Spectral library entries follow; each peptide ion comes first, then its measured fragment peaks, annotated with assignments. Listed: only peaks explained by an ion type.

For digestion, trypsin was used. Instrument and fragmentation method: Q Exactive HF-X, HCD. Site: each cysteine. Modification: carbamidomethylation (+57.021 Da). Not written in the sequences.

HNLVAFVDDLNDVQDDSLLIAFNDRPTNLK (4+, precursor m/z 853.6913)
110.072	28	H immonium
120.081	59	F immonium
129.103	21	y1-H2O
147.113	21	y1
187.108	14	VD-CO internal
201.124	17	SL internal
215.104	16	VD internal
228.135	21	NL internal
230.078	23	ND internal
244.094	29	QD internal
252.110	40	b2
329.145	13	NDV internal
330.130	28	VDD internal
343.162	20	DLN internal
347.184	13	b3-H2O
359.121	18	QDD internal
365.194	33	b3
391.224	14	b7++
464.263	56	b4
535.301	79	b5
644.858	13	y11++
682.370	100	b6
728.449	22	y6
781.440	40	b7
801.463	14	y14++
801.960	17	y14++ iso1
896.469	16	b8
916.486	25	y16++
916.986	34	y16++ iso1
957.521	16	y8
972.005	27	y17-NH3++
972.504	35	y17-NH3++ iso1
980.518	33	y17++
981.017	50	y17++ iso1
1011.493	64	b9
1030.051	14	y18++
1030.545	28	y18++ iso1
1087.569	16	y19++
1104.583	24	y9
1175.622	59	y10
1288.706	31	y11
1401.793	15	y12
Confidence: near certain, 99%

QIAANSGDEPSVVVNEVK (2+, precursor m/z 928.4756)
129.103	11	y1-H2O
130.087	11	y1-NH3
147.113	23	y1
202.083	9	NS internal
214.156	100	a2
224.141	17	b2-H2O
242.151	52	b2
246.182	26	y2
257.126	13	AAN internal
295.178	22	b3-H2O
296.161	48	b3-NH3
313.189	38	b3
343.163	11	VNE internal
366.216	15	b4-H2O
367.199	20	b4-NH3
384.226	18	b4
481.242	11	b5-NH3
489.269	39	y4
568.276	18	b6-NH3
588.339	38	y5
687.408	41	y6
868.388	10	b9-H2O
919.475	31	prec-H2O++
970.561	83	y9
1099.605	20	y10
1214.628	10	y11
1271.648	32	y12
1358.680	31	y13
1472.732	19	y14
1543.772	15	y15
1614.805	23	y16
Confidence: near certain, 99%

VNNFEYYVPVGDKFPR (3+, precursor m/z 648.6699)
120.082	31	F immonium
136.076	44	Y immonium
169.134	12	VP-CO internal
175.120	16	y1
186.124	5	a2
197.093	10	b2-NH3
197.129	8	VP internal
214.119	26	b2
229.094	12	NN internal
234.124	10	NF-CO internal
249.124	8	FE-CO internal
262.118	8	NF internal
265.119	6	EY-CO internal
272.172	5	y2
277.120	9	FE internal
293.115	11	EY internal
299.140	11	YY-CO internal
327.133	24	YY internal
440.181	6	FEY internal
458.258	29	y8++
507.793	6	y9++
547.338	18	y4
554.227	4	NFEY internal
719.387	18	y6
818.456	8	y7
915.510	100	y8
1014.582	12	y9
1177.641	10	y10
Confidence: very likely, 90%

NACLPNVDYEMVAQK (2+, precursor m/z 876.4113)
129.103	39	y1-H2O
130.087	10	y1-NH3
133.044	62	C(cam) immonium
136.076	22	Y immonium
147.113	20	y1
158.093	21	a2
186.088	29	b2
311.174	13	PNV internal
329.094	11	b3-NH3
346.119	100	b3
346.209	16	y3
426.202	14	y7-NH3++
445.279	8	y4
576.323	11	y5
647.313	11	y11++
718.311	10	PNVDYE internal
983.459	13	y8
1293.622	66	y11
Confidence: near certain, 99%